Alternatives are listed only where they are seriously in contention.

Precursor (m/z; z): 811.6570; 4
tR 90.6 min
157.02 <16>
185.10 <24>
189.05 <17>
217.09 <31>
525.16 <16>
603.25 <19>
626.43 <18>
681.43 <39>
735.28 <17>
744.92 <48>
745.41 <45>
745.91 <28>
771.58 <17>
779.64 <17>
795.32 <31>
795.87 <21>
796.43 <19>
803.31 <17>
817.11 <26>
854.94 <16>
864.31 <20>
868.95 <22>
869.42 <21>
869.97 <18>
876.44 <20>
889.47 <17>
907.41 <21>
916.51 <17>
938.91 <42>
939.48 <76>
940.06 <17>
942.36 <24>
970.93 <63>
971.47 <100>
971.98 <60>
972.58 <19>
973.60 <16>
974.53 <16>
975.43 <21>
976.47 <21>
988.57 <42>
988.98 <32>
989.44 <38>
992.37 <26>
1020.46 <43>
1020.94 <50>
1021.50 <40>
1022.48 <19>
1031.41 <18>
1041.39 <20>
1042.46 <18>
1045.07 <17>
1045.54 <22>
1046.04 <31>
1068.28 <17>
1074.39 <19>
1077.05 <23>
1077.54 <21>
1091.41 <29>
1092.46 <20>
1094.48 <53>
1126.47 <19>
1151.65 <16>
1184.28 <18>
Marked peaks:
971.47: y(16)^2
1020.94: y(17)^2
744.92: y(12)^2
795.32: y(13)^2
217.09: b(2)
1091.41: b(10)
992.37: b(9)
942.36: y(15)^2
1077.05: y(18)^2
868.95: y(14)^2
975.43: b(9)-NH3
1092.46: b(10) M+1
864.31: b(8)
1126.47: y(19)^2
1074.39: b(10)-NH3 or b(20)-H2O^2
189.05: a(2)
735.28: b(7)
Call: SELSGNFEQVIVGM[+15.9949]M[+15.9949]TPTVLYDVQELRR
Confidence: 90%
Mods: oxidation on M14 and oxidation on M15; Molecular formula: C140H227N37O47S2; Calculated monoisotopic mass: 3242.5952 Da; Error: +1.2 ppm; Intensity explained: 29%; Observed mass: 3242.599 Da

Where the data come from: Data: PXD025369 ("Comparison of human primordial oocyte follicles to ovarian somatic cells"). The sample was sourced from Homo sapiens. Sample details: clinical group: ovarian surgery patients. Proteins were subjected to digestion with trypsin. Instrument: Orbitrap Eclipse, HCD. Fragment m/z values are accurate only to about 0.5.